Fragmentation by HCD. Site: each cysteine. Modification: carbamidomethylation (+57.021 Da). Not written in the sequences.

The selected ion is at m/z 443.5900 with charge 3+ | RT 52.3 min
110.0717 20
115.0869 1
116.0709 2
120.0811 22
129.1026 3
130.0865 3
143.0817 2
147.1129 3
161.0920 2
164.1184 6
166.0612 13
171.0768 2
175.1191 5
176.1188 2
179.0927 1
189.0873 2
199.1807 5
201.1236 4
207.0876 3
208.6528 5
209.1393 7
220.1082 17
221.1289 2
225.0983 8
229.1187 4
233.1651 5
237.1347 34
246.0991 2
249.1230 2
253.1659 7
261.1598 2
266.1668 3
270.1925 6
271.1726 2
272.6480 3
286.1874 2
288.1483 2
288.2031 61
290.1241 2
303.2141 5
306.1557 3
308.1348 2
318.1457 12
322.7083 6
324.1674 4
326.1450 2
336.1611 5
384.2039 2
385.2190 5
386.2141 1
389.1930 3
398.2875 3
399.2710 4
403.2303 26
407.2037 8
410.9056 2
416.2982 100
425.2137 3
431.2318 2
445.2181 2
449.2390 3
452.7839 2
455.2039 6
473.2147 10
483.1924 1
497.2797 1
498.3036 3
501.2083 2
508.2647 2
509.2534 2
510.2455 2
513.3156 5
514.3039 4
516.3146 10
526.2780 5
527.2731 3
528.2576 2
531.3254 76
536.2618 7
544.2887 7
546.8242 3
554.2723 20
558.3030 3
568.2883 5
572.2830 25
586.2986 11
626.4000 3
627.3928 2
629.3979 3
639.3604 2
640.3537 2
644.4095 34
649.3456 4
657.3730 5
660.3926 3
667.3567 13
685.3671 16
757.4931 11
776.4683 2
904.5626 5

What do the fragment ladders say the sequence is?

Taking the precursor at m/z 443.5900 with its charge of 3+, we get a neutral mass of 1327.748 Da.

Reading the y ions from the C-terminus, with water plus a proton (19.018) as the start:
y1 147.1129: +128.0951 = K
y2 303.2141: +156.1012 = R
y3 416.2982: +113.0841 = L/I
y4 531.3254: +115.0272 = D
y5 644.4095: +113.0841 = L/I
y6 757.4931: +113.0836 = L/I
y7 904.5626: +147.0695 = F
How far from the last y ion to MH+? 424.19 = unidentified residues

We read the b series from the N-terminus, starting from a proton (1.007):
b2 237.1347: +236.1274 = tentatively H + V, order unknown
b3 324.1674: +87.0327 = S
b4 425.2137: +101.0463 = T
b5 572.2830: +147.0693 = F
b6 685.3671: +113.0841 = L/I

What the steps support is (236.1274 Da)STFLLDLRK; they leave the rest open. L stands for leucine or isoleucine, which have the same mass.

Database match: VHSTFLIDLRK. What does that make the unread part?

- VH: calculated 236.127, observed 236.1274
The peptide's calculated mass is 1327.761 Da.

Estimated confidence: 0.90
Fragment matches:
110.0717	Imm-H
120.0811	Imm-F
129.1026	y1-18
130.0865	y1-17
147.1129	y1
161.0920	ST-28 internal
171.0768	ST-18 internal
189.0873	ST internal
201.1236	ID-28 internal
207.0876	HS-18 internal
208.6528	y3^2
209.1393	a2
221.1289	TF-28 internal
225.0983	HS internal
229.1187	ID internal
233.1651	FL-28 internal
237.1347	b2
249.1230	TF internal
261.1598	FL internal
266.1668	y4^2
270.1925	LR internal
286.1874	y2-17
303.2141	y2
306.1557	b3-18
308.1348	HST-18 internal
322.7083	y5^2
324.1674	b3
326.1450	HST internal
385.2190	DLR internal
398.2875	y3-18
399.2710	y3-17
407.2037	b4-18
416.2982	y3
425.2137	b4
449.2390	STFL internal
452.7839	y7^2
473.2147	HSTF internal
498.3036	IDLR internal
513.3156	y4-18
514.3039	y4-17
531.3254	y4
544.2887	a5
546.8242	y9^2
554.2723	b5-18
572.2830	b5
626.4000	y5-18
644.4095	y5
657.3730	a6
667.3567	b6-18
685.3671	b6
757.4931	y6
904.5626	y7